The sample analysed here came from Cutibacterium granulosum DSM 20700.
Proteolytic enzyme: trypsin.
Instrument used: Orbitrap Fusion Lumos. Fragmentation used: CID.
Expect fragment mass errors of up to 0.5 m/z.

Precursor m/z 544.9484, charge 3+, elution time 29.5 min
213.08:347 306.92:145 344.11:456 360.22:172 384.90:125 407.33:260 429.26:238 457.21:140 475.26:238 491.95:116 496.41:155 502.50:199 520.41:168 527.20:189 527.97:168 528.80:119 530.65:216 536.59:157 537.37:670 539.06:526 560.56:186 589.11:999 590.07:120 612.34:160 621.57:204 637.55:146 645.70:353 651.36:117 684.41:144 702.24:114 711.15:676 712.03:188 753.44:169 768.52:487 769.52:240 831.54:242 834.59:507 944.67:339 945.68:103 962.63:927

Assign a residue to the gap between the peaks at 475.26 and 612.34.
Peak-to-peak difference 137.08; matches histidine (H), residue mass 137.06.

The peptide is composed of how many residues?
Number of residues: 15.

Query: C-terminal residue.
That is lysine (K).

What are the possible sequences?
- PDMIGHTIGVHDGRK [0.99]

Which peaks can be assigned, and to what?
| m/z | ion |
|---|---|
| 213.08 | b2 |
| 306.92 | y5 2+ |
| 344.11 | b3 |
| 360.22 | y3 |
| 384.90 | y7 2+ |
| 457.21 | b4 |
| 475.26 | y4 |
| 491.95 | y9 2+ |
| 502.50 | b10-H2O 2+ |
| 539.06 | prec-H2O 3+ |
| 560.56 | y10 2+ |
| 589.11 | y11 2+ |
| 612.34 | y5 |
| 637.55 | b12 2+ |
| 645.70 | y12 2+ |
| 651.36 | b6 |
| 711.15 | y13 2+ |
| 768.52 | y14 2+ |

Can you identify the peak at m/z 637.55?
That's b12 2+ at m/z 637.55, in other words the first 12 residues (PDMIGHTIGVHD), charge 2+.

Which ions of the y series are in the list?
y3, y4, y5, y7, y9, y10, y11, y12, y13 and y14.

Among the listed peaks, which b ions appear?
b2, b3, b4, b6 and b12.

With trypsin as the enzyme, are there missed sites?
Count: 1. Location: after R14.